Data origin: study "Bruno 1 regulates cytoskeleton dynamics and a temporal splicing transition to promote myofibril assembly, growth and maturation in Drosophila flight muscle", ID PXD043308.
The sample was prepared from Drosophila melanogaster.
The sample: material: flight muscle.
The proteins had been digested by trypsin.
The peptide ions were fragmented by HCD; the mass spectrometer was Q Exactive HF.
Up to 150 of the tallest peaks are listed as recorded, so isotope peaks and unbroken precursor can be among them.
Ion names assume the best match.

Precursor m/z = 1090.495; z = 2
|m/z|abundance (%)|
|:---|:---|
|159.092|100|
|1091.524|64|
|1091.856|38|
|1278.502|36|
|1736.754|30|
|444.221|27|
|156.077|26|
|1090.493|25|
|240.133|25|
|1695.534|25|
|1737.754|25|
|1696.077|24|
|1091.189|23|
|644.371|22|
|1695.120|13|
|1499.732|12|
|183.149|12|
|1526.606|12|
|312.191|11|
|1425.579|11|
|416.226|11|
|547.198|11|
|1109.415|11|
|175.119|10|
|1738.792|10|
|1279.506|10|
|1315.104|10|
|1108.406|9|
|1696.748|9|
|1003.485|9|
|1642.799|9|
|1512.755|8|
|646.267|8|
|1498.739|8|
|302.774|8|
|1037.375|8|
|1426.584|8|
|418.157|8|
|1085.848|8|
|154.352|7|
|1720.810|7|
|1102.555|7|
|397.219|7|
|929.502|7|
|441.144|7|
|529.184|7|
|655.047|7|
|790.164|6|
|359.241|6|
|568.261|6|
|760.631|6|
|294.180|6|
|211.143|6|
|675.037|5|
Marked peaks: y1 156.077, y3 418.157, y4 547.198, y5 646.267, y8 1037.375, y9 1108.406, y11 1278.502, y12 1425.579, y13 1526.606, y15 1736.754, b4 444.221, y4-H2O 529.184, b3-H2O 240.133, a4 416.226, precursor 2+ 1090.493, internal PL-CO 183.149, internal PL 211.143, internal PLT-H2O 294.180, internal PLT 312.191, internal IWP 397.219, imm(W) 159.092, y9 isotope 1109.415, y11 isotope 1279.506, y12 isotope 1426.584, y15 isotope 1737.754
Hits:
* GSIWPLTFGLAC[Carbamidomethyl]C[Carbamidomethyl]AVEMMH, 70%
* GSLWPLTFGLAC[Carbamidomethyl]C[Carbamidomethyl]AVEMMH, 30%
These differ only by I and L, which have the same mass.